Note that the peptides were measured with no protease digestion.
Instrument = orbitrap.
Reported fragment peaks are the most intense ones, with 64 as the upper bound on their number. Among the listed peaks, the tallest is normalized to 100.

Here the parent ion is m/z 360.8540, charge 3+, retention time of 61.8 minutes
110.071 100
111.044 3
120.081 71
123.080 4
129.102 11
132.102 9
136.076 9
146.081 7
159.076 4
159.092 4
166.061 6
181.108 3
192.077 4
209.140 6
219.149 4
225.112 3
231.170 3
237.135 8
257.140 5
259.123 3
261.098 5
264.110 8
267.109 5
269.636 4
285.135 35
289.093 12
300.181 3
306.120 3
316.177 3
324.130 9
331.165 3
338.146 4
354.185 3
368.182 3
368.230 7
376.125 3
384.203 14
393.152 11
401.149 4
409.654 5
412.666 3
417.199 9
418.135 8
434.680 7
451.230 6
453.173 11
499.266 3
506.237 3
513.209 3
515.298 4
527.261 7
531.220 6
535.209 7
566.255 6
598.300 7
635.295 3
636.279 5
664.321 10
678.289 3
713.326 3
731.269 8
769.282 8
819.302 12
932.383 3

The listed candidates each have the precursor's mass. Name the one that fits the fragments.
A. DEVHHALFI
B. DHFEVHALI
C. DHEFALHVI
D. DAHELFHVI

Selected: D, DAHELFHVI.

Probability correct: 0.99
Identified fragments: 132.102 -> y(1) +I, 231.170 -> y(2) +V, 368.230 -> y(3) +H, 515.298 -> y(4) +F, 324.130 -> b(3) +DAH, 453.173 -> b(4) +E, 566.255 -> b(5) +L, 713.326 -> b(6) +F, 306.120 -> b(3)-18, 159.076 -> a(2), 209.140 -> int(HV-28), 237.135 -> int(HV), 257.140 -> int(FH-28), 267.109 -> int(HE), 285.135 -> int(FH), 338.146 -> int(AHE), 384.203 -> int(FHV), 451.230 -> int(AHEL), 527.261 -> int(HELF), 110.071 -> Imm-H, 120.081 -> Imm-F